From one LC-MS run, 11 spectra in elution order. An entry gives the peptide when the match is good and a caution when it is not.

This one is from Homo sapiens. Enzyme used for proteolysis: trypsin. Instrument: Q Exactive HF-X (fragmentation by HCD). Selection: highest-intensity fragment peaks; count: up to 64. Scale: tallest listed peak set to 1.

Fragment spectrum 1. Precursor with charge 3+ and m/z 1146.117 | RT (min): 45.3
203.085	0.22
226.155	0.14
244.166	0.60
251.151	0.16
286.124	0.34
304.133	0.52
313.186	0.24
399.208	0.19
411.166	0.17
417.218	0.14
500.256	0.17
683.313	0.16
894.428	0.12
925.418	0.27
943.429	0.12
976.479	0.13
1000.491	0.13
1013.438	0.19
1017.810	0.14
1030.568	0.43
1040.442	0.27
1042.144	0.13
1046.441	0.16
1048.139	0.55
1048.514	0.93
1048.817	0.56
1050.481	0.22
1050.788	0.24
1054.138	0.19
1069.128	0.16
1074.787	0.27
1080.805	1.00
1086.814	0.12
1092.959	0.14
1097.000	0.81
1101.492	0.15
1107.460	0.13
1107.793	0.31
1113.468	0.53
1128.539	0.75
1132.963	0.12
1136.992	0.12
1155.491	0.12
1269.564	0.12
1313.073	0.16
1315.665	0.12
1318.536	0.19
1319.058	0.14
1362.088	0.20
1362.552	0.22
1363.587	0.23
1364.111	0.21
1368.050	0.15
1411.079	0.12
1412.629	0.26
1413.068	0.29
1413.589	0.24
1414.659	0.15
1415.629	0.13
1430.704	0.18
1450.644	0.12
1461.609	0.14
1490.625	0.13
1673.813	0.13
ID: MATLTSGGEKPNKDLES(+79.97)C(+57.02)S(+79.97)DDDNQGSKS(+79.97)PK
Probability: 80%
Peak assignments:
- 244.166: y2+
- 1113.468: parent-H3PO4+++
- 304.133: b3+
- 286.124: b3-H2O+
- 1040.442: y9+
- 925.418: y8+
- 313.186: y3-H3PO4+
- 203.085: b2+
- 399.208: b4-H2O+
- 1430.704: b14+
- 500.256: b5-H2O+
- 411.166: y3+
- 683.313: y6+
- 417.218: b4+
- 226.155: y2-H2O+
- 976.479: b10+
- 1315.665: b13+

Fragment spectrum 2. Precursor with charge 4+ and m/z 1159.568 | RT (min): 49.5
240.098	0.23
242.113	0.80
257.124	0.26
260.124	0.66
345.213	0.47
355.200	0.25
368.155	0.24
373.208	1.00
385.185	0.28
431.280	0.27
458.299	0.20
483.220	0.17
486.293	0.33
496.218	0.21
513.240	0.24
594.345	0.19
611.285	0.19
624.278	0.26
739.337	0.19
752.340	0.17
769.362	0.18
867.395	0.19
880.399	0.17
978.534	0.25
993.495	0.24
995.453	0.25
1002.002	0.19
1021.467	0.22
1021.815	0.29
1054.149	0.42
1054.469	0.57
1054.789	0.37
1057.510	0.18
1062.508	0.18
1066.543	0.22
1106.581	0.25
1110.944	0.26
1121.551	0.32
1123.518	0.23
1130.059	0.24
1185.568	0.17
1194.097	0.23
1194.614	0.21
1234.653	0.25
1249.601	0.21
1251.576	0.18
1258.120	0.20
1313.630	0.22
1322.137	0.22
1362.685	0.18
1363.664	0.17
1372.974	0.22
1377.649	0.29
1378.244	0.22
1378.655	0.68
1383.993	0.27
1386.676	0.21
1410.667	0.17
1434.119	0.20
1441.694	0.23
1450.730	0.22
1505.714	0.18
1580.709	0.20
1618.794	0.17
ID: STAILPEQQQQQQQQQQQQQQQQQQQQQQQQQQYHIR(+6.02)
Probability: 90%
Molecular formula: C183[13C]6H302N68O69
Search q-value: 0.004
Order taken from the database: S1-A3, P6-Q17, H35-R37
Peak assignments:
- 373.208: b4+
- 242.113: b3-H2O+
- 260.124: b3+
- 345.213: a4+
- 486.293: b5+
- 1121.551: y17-NH3++
- 1377.649: y21-NH3++
- 385.185: int. QQQ
- 431.280: y3+
- 1383.993: y32+++
- 257.124: int. QQ
- 355.200: b4-H2O+
- 1234.653: y9+
- 978.534: y7+
- 1106.581: y8+
- 513.240: int. QQQQ
- 1130.059: y17++
- 993.495: y15-NH3++
- 1194.097: y18++
- 1441.694: y22-NH3++
- 1313.630: y20-NH3++
- 1322.137: y20++
- 1249.601: y19-NH3++
- 458.299: a5+
- 1258.120: y19++
- 1002.002: y15++
- 739.337: int. PEQQQQ
- 594.345: y4+
- 1362.685: y10+
- 1057.510: y16-NH3++
- 1505.714: y23-NH3++
- 1185.568: y18-NH3++
- 483.220: int. PEQQ
- 1618.794: y12+

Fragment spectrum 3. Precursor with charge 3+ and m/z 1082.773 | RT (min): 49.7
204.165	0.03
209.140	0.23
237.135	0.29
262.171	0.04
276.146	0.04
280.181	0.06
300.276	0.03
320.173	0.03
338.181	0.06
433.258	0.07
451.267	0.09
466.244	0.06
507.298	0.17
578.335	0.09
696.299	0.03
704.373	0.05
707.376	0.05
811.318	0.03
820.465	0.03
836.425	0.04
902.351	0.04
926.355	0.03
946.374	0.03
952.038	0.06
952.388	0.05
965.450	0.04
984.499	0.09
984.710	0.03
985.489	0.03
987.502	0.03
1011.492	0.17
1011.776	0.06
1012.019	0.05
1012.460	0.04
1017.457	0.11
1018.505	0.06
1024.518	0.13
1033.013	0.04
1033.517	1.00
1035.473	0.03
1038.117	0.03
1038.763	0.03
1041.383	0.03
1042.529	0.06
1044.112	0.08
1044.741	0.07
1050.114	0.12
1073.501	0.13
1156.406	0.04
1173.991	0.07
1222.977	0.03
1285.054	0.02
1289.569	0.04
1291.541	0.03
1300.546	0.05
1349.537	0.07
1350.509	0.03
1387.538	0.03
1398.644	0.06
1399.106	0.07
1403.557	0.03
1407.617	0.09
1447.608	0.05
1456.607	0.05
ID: HVTLPSS(+79.97)PR(+6.02)SNT(+79.97)PMGDK(+4.03)DDDDDDDADEK(+4.03)
Probability: 65%
Next best: HVTLPSS(+79.97)PR(+6.02)S(+79.97)NTPMGDK(+4.03)DDDDDDDADEK(+4.03), probability 15%; HVTLPS(+79.97)SPR(+6.02)SNT(+79.97)PMGDK(+4.03)DDDDDDDADEK(+4.03), probability 5%
Too few site-determining ions to place the modification firmly.
Peak assignments (best match):
- 237.135: b2+
- 209.140: a2+
- 1050.114: parent-H3PO4+++
- 451.267: b4+
- 1173.991: y21-H3PO4++
- 433.258: b4-H2O+
- 1349.537: y24-H3PO4++
- 280.181: y2+
- 338.181: b3+
- 466.244: y4+
- 1456.607: y26-H3PO4++
- 704.373: b7-H3PO4+
- 1156.406: y10+
- 902.351: y16++
- 262.171: y2-H2O+
- 696.299: y6+
- 1403.557: y12+
- 1222.977: y21++
- 811.318: y7+
- 320.173: b3-H2O+
- 926.355: y8+
- 1041.383: y9+

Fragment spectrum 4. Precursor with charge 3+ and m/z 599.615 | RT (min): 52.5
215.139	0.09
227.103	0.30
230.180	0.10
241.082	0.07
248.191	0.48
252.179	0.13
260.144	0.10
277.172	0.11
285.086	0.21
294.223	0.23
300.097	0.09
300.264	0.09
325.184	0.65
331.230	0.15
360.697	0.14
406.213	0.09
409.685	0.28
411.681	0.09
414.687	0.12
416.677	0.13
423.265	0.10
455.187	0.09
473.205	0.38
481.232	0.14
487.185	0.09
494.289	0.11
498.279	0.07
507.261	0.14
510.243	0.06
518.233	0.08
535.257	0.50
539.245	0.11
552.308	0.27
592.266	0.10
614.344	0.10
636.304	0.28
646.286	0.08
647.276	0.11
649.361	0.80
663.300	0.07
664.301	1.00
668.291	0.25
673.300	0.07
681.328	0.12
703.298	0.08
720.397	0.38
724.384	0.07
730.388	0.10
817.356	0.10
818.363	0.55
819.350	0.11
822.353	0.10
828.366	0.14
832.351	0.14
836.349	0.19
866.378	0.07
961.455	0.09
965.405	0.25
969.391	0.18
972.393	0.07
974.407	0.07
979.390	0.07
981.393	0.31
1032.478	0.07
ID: ELK(+4.03)EQYS(+79.97)DAPEEIR(+6.02)
Probability: 45%
Next best: ELK(+4.03)EQY(+79.97)SDAPEEIR(+6.02), probability 40%
Too few site-determining ions to place the modification firmly.
Peak assignments (best match):
- 649.361: y5+
- 325.184: y5++
- 720.397: y6+
- 552.308: y4+
- 294.223: y2+
- 647.276: y10++
- 423.265: y3+
- 614.344: b5-H2O+
- 215.139: a2+

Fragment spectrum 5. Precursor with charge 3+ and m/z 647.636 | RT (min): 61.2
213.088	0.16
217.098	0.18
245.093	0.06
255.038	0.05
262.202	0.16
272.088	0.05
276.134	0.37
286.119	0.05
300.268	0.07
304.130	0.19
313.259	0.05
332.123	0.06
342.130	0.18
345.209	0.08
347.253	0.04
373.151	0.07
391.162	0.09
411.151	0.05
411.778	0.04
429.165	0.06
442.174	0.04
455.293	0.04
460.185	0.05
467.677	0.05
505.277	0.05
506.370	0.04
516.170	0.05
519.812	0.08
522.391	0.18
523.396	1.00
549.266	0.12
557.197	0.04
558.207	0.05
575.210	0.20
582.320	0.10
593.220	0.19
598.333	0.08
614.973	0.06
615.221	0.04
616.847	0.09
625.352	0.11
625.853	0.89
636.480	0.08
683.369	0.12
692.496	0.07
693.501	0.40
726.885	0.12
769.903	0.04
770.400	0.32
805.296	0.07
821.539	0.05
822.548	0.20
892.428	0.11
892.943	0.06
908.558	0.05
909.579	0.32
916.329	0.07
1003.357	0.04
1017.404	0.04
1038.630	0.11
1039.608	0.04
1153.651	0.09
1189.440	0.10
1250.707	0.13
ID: S(+79.97)SFSSDPDESEGIPLK(+4.03)R(+6.02)
Probability: 50%
Next best: SS(+79.97)FSSDPDESEGIPLK(+4.03)R(+6.02), probability 45%
Too few site-determining ions to place the modification firmly.
Peak assignments (best match):
- 523.396: y4+
- 625.853: y11++
- 693.501: y6+
- 909.579: y8+
- 770.400: y14++
- 822.548: y7+
- 304.130: b3-H3PO4+
- 593.220: b6-H3PO4+
- 342.130: int. PDE
- 213.088: int. DP
- 262.202: y4++
- 1250.707: y11+
- 726.885: y13++
- 683.369: y12++
- 1038.630: y9+
- 1153.651: y10+
- 391.162: b4-H3PO4+
- 616.847: y11-H2O++
- 636.480: y5+
- 519.812: y9++
- 805.296: b8-H3PO4+
- 429.165: int. PDES
- 614.973: parent-H3PO4+++
- 255.038: b2+
- 313.259: y2+
- 558.207: int. PDESE
- 411.778: y7++
- 455.293: y8++
- 506.370: y4-NH3+
- 347.253: y6++

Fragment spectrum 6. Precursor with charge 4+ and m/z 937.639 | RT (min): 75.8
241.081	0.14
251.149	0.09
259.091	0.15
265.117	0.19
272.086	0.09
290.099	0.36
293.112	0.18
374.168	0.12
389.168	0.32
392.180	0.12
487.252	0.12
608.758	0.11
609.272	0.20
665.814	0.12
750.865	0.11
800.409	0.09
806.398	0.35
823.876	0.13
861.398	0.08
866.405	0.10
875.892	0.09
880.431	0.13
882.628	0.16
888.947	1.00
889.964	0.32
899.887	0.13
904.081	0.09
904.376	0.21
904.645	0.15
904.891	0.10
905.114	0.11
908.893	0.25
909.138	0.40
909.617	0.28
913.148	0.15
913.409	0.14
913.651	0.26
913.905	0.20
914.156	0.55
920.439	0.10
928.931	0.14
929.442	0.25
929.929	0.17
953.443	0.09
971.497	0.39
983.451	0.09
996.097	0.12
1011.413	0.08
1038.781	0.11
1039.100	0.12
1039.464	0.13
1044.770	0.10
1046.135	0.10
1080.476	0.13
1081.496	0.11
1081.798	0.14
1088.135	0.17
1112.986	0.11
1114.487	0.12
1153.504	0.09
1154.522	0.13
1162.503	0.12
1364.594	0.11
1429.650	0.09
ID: EYVLLHESSDTSEIDR(+6.02)K(+4.03)DDEDEEEEEEVS(+79.97)DS
Probability: 25%
Next best: EYVLLHESSDTSEIDR(+6.02)K(+4.03)DDEDEEEEEEVSDS(+79.97), probability 15%
Too few site-determining ions to place the modification firmly.
Peak assignments (best match):
- 971.497: b8+
- 290.099: y3-H3PO4+
- 389.168: y4-H3PO4+
- 265.117: a2+
- 293.112: b2+
- 913.148: parent-H3PO4++++
- 392.180: b3+
- 374.168: b3-H2O+
- 487.252: b4-H2O+
- 1364.594: b23-NH3++
- 1044.770: b26+++

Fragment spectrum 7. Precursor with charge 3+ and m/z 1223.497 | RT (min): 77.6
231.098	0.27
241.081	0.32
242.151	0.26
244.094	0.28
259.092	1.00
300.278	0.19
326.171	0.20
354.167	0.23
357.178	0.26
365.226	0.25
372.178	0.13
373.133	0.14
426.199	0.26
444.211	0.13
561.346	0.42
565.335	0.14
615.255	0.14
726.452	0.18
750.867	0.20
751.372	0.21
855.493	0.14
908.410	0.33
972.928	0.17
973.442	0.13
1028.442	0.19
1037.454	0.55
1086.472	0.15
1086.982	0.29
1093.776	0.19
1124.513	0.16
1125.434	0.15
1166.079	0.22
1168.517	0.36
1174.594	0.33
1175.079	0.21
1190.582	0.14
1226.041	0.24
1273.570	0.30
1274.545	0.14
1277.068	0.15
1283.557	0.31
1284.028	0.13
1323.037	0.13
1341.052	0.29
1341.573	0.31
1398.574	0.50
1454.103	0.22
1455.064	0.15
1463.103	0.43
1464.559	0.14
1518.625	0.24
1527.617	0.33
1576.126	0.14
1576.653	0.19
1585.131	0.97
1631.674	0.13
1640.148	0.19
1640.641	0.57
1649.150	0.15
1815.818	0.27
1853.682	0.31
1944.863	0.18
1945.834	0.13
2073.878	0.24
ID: EEIQDEEDDDDYVEEGEEEEEEEEGGLR(+6.02)GEK(+4.03)
Probability: 99%
Molecular formula: C140[13C]6H212[2H]4N36O74
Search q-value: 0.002
Order taken from the database: G16-E18, G25-K31
Peak assignments:
- 259.092: b2+
- 1585.131: y27++
- 1640.641: y28-NH3++
- 1037.454: y18++
- 1398.574: y24++
- 1463.103: y25++
- 1168.517: y20++
- 908.410: y16++
- 1527.617: y26++
- 241.081: b2-H2O+
- 1853.682: b15+
- 1283.557: y22++
- 1086.982: y19++
- 1341.052: y23++
- 244.094: int. QD
- 1815.818: y16+
- 231.098: a2+
- 242.151: int. IQ
- 357.178: int. IQD
- 1518.625: y26-H2O++
- 2073.878: y18+
- 1226.041: y21++
- 354.167: b3-H2O+
- 1454.103: y25-H2O++
- 751.372: y13++ isotope
- 750.867: y13++
- 1028.442: y18-H2O++
- 1640.148: y28-H2O++
- 726.452: y7+
- 1944.863: y17+
- 972.928: y17++
- 1649.150: y28++
- 615.255: b5+
- 855.493: y8+
- 1576.126: y27-H2O++
- 1274.545: y22-H2O++
- 373.133: int. QDE
- 372.178: b3+

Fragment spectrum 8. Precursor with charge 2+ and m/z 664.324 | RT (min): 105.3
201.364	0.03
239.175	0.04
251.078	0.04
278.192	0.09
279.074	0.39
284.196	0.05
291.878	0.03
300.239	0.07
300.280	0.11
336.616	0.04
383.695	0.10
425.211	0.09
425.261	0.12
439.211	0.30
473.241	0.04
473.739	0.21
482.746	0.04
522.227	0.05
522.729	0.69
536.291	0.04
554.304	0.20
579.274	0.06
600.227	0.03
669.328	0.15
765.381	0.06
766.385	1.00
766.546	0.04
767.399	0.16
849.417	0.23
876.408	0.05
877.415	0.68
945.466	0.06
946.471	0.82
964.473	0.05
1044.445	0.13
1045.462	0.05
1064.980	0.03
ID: GLLPT(+79.97)PDEFPR(+6.02)
Probability: 99%
Molecular formula: C51[13C]6H89N14O20P
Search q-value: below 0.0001
Order taken from the database: G1-L2, P4-T5, P10-R11
Peak assignments:
- 766.385: y6+
- 946.471: y8-H3PO4+
- 522.729: y8++
- 279.074: int. PT(+79.97)
- 849.417: y7-H3PO4+
- 473.739: y8-H3PO4++
- 554.304: y4+
- 669.328: y5+
- 1044.445: y8+
- 425.261: y3+
- 383.695: y6++
- 425.211: y7-H3PO4++
- 278.192: y2+
- 579.274: y9++
- 284.196: b3+
- 536.291: y4-H2O+
- 251.078: int. PT(+79.97)-CO

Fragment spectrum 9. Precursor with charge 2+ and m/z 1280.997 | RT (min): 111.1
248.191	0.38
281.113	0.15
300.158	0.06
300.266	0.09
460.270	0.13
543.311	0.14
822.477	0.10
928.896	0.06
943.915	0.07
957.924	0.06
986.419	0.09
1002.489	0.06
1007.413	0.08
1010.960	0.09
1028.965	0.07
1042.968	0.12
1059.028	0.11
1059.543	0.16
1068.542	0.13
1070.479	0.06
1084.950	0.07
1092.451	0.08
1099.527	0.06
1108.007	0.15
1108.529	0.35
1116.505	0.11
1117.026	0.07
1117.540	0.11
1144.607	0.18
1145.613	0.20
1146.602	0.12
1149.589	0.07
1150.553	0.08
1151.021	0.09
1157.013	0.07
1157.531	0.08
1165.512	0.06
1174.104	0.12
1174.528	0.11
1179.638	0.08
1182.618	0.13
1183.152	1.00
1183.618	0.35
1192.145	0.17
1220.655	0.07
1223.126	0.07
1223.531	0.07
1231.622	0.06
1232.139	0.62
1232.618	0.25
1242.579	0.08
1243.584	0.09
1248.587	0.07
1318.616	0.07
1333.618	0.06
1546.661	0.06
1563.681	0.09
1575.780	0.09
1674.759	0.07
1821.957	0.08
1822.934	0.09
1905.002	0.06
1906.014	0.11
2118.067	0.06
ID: VEAK(+4.03)K(+4.03)EES(+79.97)EES(+79.97)DDDM(+15.99)GFGLFD
Probability: 90%
Molecular formula: C100H143[2H]8N23O49P2S
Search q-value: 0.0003
Order taken from the database: V1-A3, K4-E7, S8-L19, F20-D21
Peak assignments:
- 281.113: y2+
- 822.477: b7+
- 1149.589: b10-H3PO4+
- 300.158: b3+
- 1546.661: b13-H3PO4+

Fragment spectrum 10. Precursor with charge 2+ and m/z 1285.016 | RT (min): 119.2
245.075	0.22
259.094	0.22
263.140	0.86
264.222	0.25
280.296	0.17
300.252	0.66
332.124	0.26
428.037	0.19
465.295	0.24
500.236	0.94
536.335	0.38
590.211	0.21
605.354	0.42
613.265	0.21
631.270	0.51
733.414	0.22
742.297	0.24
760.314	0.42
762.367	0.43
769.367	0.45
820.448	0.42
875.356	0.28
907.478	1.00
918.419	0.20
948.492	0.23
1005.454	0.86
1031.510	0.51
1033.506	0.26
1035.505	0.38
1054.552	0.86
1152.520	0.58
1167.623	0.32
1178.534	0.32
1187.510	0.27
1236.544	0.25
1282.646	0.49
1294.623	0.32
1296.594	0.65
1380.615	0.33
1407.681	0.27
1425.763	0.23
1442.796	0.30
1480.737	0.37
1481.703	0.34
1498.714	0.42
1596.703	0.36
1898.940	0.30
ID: GLFS(+79.97)DEEDSEDLFSSQS(+79.97)ASNLK(+4.03)
Probability: 98%
Molecular formula: C101H151[2H]4N25O49P2
Order taken from the database: G1-D8, S9-E10, D11-L12, S15-S17, S19-N20, L21-K22
Peak assignments:
- 907.478: y9-H3PO4+
- 1054.552: y10-H3PO4+
- 1005.454: y9+
- 1152.520: y10+
- 631.270: b6-H3PO4+
- 1282.646: y12-H3PO4+
- 605.354: y6-H3PO4+
- 760.314: b7-H3PO4+
- 1498.714: y14-H3PO4+
- 820.448: y8-H3PO4+
- 536.335: y5+
- 1596.703: y14+
- 1380.615: y12+
- 1167.623: y11-H3PO4+
- 264.222: y2+
- 465.295: y4+
- 733.414: y7-H3PO4+
- 245.075: int. DE
- 918.419: y8+

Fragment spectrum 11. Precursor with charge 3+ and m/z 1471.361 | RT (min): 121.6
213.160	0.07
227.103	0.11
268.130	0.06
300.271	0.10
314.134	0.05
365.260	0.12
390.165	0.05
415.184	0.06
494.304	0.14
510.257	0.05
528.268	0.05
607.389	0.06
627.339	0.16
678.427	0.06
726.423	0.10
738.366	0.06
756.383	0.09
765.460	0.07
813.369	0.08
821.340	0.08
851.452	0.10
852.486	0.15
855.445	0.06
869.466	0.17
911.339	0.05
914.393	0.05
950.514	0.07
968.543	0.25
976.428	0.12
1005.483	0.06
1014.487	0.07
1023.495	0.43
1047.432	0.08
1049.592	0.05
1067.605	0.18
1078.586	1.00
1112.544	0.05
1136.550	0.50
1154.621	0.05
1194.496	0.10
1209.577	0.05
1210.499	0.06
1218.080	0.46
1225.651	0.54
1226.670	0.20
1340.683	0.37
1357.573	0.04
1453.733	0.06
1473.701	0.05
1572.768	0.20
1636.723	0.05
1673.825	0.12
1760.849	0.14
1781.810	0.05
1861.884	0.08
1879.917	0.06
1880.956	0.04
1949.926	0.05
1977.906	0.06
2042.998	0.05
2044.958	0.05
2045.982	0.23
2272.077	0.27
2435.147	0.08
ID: VLEPSETLVVSSET(+79.97)PTEVYPEPSTSTTMDFPESSAIEALR(+6.02)
Probability: 65%
Next best: VLEPSETLVVSS(+79.97)ETPTEVYPEPSTSTTMDFPESSAIEALR(+6.02), probability 25%
Too few site-determining ions to place the modification firmly.
Peak assignments (best match):
- 1078.586: y10+
- 1225.651: y11+
- 1136.550: y21++
- 1218.080: y22++
- 1023.495: y19++
- 1340.683: y12+
- 2272.077: y21+
- 968.543: b9+
- 2045.982: y19+
- 1572.768: y14+
- 1067.605: b10+
- 869.466: b8+
- 627.339: int. PSETLV
- 852.486: y8+
- 494.304: y4+
- 1760.849: y16+
- 1673.825: y15+
- 365.260: y3+
- 227.103: int. EP
- 851.452: b8-H2O+
- 756.383: b7+
- 1861.884: y17+
- 2435.147: y22+
- 950.514: b9-H2O+
- 1014.487: y19-H2O++
- 765.460: y7+
- 213.160: b2+
- 738.366: b7-H2O+
- 1453.733: b14-H3PO4+
- 415.184: int. PSET
- 678.427: y6+
- 607.389: y5+
- 528.268: int. PSETL
- 1209.577: y22-NH3++
- 314.134: int. EPS
- 1154.621: b11+
- 1049.592: b10-H2O+
- 2042.998: b19-H3PO4+
- 390.165: int. YPE